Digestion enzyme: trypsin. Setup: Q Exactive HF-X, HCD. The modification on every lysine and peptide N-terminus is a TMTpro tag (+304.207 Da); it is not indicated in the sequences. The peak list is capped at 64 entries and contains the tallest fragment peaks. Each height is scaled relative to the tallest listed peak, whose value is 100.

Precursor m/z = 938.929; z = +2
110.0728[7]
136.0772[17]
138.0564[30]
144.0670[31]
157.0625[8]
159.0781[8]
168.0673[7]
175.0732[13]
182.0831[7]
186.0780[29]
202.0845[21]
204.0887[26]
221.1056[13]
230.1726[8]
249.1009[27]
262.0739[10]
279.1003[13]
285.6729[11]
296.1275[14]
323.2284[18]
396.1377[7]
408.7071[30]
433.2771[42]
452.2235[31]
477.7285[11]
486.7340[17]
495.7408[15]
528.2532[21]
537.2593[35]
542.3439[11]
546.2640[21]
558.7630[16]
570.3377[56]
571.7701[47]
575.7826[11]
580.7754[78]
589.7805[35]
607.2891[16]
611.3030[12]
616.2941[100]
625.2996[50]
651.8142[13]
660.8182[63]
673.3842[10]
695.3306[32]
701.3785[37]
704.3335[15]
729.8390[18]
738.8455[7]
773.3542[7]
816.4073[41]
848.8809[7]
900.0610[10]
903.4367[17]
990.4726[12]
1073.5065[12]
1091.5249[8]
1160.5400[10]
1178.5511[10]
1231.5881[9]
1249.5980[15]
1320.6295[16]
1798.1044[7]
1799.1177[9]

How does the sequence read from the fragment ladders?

Given a precursor m/z of 938.929 and a charge of 2+, the neutral mass equals 1875.843 Da.

Starting from a proton (1.007), the b series reads from the N-terminus:
b1 433.2771: +432.2698 = Q with the terminal +304.21
b2 570.3377: +137.0606 = H
b3 701.3785: +131.0408 = M
b4 816.4073: +115.0288 = D
b5 903.4367: +87.0294 = S
b6 990.4726: +87.0359 = S
b7 1091.5249: +101.0523 = T
b8 1178.5511: +87.0262 = S
b9 1249.5980: +71.0469 = A
b10 1320.6295: +71.0315 = A
Last b ion to MH+ minus water: 538.21 = a gap (residues unknown)

Reading, N- to C-terminus: QHMDSSTSAA<538.21> (unresolved stretches are given as masses).

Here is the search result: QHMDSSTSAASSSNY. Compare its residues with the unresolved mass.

538.21: SSSNY, 538.202 by calculation
Total: 1875.823 Da calculated, 1875.843 Da from the precursor.

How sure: very high
Assigned peaks:
- H immonium, 110.0728
- Y immonium, 136.0772
- int(SS-H2O), 157.0625
- int(SA), 159.0781
- int(SS), 175.0732
- y1+, 182.0831
- int(SN), 202.0845
- y2-NH3+, 279.1003
- y2+, 296.1275
- b1+, 433.2771
- b7-H2O++, 537.2593
- a2+, 542.3439
- b7++, 546.2640
- b2+, 570.3377
- b8-H2O++, 580.7754
- b8++, 589.7805
- b9-H2O++, 616.2941
- b9++, 625.2996
- b10-H2O++, 651.8142
- b10++, 660.8182
- a3+, 673.3842
- b11-H2O++, 695.3306
- b3+, 701.3785
- b11++, 704.3335
- b12-H2O++, 738.8455
- b4+, 816.4073
- b5+, 903.4367
- b6+, 990.4726
- b7-H2O+, 1073.5065
- b7+, 1091.5249
- b8-H2O+, 1160.5400
- b8+, 1178.5511
- b9-H2O+, 1231.5881
- b9+, 1249.5980
- b10+, 1320.6295